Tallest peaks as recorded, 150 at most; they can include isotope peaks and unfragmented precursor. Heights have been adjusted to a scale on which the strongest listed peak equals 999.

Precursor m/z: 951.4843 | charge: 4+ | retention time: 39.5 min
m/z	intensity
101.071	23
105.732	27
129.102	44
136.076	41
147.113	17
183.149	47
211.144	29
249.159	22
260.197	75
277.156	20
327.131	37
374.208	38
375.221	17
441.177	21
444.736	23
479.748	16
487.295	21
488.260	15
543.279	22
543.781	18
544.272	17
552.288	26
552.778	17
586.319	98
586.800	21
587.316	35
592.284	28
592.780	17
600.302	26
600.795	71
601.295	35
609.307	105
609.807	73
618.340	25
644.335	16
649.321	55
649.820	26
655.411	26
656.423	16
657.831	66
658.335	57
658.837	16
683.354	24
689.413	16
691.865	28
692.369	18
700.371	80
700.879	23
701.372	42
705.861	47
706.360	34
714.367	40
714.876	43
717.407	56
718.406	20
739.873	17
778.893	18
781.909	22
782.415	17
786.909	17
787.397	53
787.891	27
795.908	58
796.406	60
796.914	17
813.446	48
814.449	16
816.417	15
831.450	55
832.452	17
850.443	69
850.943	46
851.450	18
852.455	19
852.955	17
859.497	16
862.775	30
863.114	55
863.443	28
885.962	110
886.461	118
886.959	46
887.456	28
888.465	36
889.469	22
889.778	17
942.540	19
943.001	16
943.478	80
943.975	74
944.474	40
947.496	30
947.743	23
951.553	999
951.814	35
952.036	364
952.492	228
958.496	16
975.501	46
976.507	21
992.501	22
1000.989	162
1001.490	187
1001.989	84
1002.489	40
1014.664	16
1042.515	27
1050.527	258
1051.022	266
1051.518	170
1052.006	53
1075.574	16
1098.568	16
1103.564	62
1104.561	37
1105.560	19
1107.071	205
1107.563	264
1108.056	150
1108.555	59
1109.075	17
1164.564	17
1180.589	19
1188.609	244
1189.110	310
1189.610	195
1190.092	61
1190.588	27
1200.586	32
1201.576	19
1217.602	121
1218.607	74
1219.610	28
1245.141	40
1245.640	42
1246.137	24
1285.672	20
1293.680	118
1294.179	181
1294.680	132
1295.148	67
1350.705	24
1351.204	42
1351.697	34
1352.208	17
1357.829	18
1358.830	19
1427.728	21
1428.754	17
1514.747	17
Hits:
#1 IRGFGSVNGSQNPLYIVDDAPFRGSLNDINPNDIK (99%)
Modifications: none | Chemical formula: C167H260N48O54 | Calculated mass: 3801.9075 Da | Explained intensity: 66% | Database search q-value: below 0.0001 | Protein's organism: Cellulophaga lytica | Observed mass: 3801.908 Da | Stretches of unproven order: I1-S6, P21-L26, N27-D28, P31-N32
Fragment ions: 147.113: y(1) +K, 260.197: y(2) +I, 375.221: y(3) +D, 586.319: y(5) +PN, 700.371: y(6) +N, 813.446: y(7) +I, 1042.515: y(9) +ND, 850.443: y(15) 2+, 885.962: y(16) 2+ +A, 943.478: y(17) 2+ +D, 1000.989: y(18) 2+ +D, 1050.527: y(19) 2+ +V, 1107.071: y(20) 2+ +I, 1188.609: y(21) 2+ +Y, 1245.141: y(22) 2+ +L, 1293.680: y(23) 2+ +P, 862.775: y(23) 3+, 1350.705: y(24) 2+ +N, 618.340: b(6), 717.407: b(7) +V, 831.450: b(8) +N, 888.465: b(9) +G, 444.736: b(9) 2+, 975.501: b(10) +S, 488.260: b(10) 2+, 1103.564: b(11) +Q, 552.288: b(11) 2+, 1217.602: b(12) +N, 609.307: b(12) 2+, 657.831: b(13) 2+ +P, 1427.728: b(14) +L, 714.367: b(14) 2+, 795.908: b(15) 2+ +Y, 852.455: b(16) 2+ +I, 129.102: y(1)-H2O, 1098.568: y(20)-NH3 2+, 479.748: b(10)-NH3 2+, 543.279: b(11)-H2O 2+, 1200.586: b(12)-NH3, 600.302: b(12)-H2O 2+, 600.795: b(12)-NH3 2+, 649.321: b(13)-NH3 2+, 705.861: b(14)-NH3 2+, 786.909: b(15)-H2O 2+, 787.397: b(15)-NH3 2+, 689.413: a(7), 1075.574: a(11), 1189.610: a(12), 183.149: int PL-CO, 211.144: int PL, 249.159: int LY-CO, 277.156: int LY, 327.131: int PND, 374.208: int PLY, 441.177: int NPND, 487.295: int PLYI, 101.071: imm. Q, 136.076: imm. Y, 543.781: b(11)-H2O 2+ 13C, 601.295: b(12)-NH3 2+ 13C, 609.807: b(12) 2+ 13C, 649.820: b(13)-NH3 2+ 13C, 658.335: b(13) 2+ 13C, 658.837: b(13) 2+ 13C2, 701.372: y(6) 13C, 706.360: b(14)-NH3 2+ 13C, 718.406: b(7) 13C, 796.406: b(15) 2+ 13C, 796.914: b(15) 2+ 13C2, 814.449: y(7) 13C, 832.452: b(8) 13C, 850.943: y(15) 2+ 13C, 851.450: y(15) 2+ 13C2, 852.955: b(16) 2+ 13C, 863.114: y(23) 3+ 13C, 863.443: y(23) 3+ 13C2, 886.461: y(16) 2+ 13C, 886.959: y(16) 2+ 13C2, 887.456: y(16) 2+ 13C3, 889.469: b(9) 13C, 943.975: y(17) 2+ 13C, 944.474: y(17) 2+ 13C2, 976.507: b(10) 13C, 1001.490: y(18) 2+ 13C, 1001.989: y(18) 2+ 13C2, 1002.489: y(18) 2+ 13C3, 1051.022: y(19) 2+ 13C, 1051.518: y(19) 2+ 13C2, 1104.561: b(11) 13C, 1105.560: b(11) 13C2, 1189.110: y(21) 2+ 13C, 1218.607: b(12) 13C, 1219.610: b(12) 13C2, 1245.640: y(22) 2+ 13C, 1246.137: y(22) 2+ 13C2, 1294.179: y(23) 2+ 13C, 1294.680: y(23) 2+ 13C2, 1351.204: y(24) 2+ 13C, 1351.697: y(24) 2+ 13C2, 1352.208: y(24) 2+ 13C3

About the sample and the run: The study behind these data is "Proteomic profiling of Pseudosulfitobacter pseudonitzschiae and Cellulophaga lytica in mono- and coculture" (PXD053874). The study's record names Cellulophaga lytica and Pseudosulfitobacter pseudonitzschiae. Recorded for this sample: material: cells from agar colonies; medium: RMAR agar (1.2% agar). Peptides were generated by digestion with trypsin. Acquisition: HCD on Orbitrap Exploris 480.